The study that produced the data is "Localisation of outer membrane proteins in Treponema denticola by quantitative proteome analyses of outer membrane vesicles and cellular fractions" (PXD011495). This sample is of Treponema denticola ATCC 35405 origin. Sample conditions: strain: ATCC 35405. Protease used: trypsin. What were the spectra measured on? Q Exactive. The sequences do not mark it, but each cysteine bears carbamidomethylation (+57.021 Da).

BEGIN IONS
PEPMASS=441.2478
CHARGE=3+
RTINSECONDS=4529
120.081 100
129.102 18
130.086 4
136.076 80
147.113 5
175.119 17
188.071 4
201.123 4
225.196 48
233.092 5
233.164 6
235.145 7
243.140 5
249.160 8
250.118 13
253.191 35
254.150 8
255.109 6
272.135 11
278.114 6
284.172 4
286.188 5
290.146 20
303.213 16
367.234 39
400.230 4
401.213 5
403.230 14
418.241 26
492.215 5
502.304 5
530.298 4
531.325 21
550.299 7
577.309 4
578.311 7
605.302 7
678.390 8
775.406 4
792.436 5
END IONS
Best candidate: [Delta:H(2)C(2)]-LLNYNFIDRK - probable
Modifications: an acetaldehyde adduct on the N-terminus
Mass error: +1.9 ppm
Share of listed intensity explained: 77%
From protein: BON domain-containing protein (TDE_0009, Q73RS6)
Residues the ladder does not order: L1-L2
What each peak is: 120.08 -> imm(F), 129.10 -> y1-H2O, 130.09 -> y1-NH3, 136.08 -> imm(Y), 147.11 -> y1, 225.20 -> a2, 250.12 -> int. NY-CO, 253.19 -> b2, 272.14 -> int. DR, 278.11 -> int. NY, 286.19 -> y2-NH3, 303.21 -> y2, 367.23 -> b3, 400.23 -> y3-H2O, 401.21 -> y3-NH3, 418.24 -> y3, 502.30 -> a4, 530.30 -> b4, 531.33 -> y4, 678.39 -> y5, 775.41 -> y6-NH3, 792.44 -> y6